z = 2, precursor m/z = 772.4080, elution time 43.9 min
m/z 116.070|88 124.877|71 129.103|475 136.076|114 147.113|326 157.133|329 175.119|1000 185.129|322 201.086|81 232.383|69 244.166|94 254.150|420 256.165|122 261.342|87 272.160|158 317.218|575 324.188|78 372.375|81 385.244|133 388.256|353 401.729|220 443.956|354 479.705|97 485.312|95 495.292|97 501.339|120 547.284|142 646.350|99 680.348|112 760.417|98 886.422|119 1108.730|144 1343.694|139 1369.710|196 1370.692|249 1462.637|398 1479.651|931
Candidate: LAAEELDRVGLSDR
Match probability: 90%
Runners-up: nothing close
Elemental formula: C64H110N20O24 | Bond coverage: 6 of 13
Peak annotations:
y_1: 175.119
a_2: 157.133
b_2: 185.129
y_7^2+: 401.729
b_13: 1369.710
y_5: 547.284
b_3: 256.165
y_12^2+: 680.348
y_6: 646.350

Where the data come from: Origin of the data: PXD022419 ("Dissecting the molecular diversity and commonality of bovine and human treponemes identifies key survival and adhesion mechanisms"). Digestion was done with trypsin. Measurements were performed with Q Exactive as the instrument.